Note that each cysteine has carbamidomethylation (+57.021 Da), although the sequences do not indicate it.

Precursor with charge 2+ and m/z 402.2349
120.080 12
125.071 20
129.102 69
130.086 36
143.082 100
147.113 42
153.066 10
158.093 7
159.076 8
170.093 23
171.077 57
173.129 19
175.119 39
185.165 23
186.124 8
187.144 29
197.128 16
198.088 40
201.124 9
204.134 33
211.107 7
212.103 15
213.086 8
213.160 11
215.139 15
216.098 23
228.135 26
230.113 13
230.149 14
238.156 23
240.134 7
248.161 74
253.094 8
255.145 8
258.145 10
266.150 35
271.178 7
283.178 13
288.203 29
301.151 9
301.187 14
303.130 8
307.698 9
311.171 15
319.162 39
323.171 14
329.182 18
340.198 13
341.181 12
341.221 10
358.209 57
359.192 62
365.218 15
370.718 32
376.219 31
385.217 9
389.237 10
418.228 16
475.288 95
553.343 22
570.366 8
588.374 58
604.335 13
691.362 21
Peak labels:
  129.102 y1-18
  130.086 y1-17
  147.113 y1
  201.124 y2-17
  301.187 a3
  311.171 b3-18
  329.182 b3
  475.288 y4
  604.335 y5
Sequences that fit:
* KAEKEAK, 0.40
* KAASGEIK, 0.20
* something else, 0.40
Neutral mass: 802.455 Da

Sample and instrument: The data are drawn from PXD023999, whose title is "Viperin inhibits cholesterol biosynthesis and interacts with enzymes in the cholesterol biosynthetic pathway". Material from Homo sapiens was analysed. Experimental condition: strain: HEK293T; material: cells; genotype: 3x-FLAG-viperin overexpression; treatment: anti-FLAG pull-down; extract: anti-FLAG immunoprecipitation. Protease: trypsin. Setup: Orbitrap Fusion, HCD.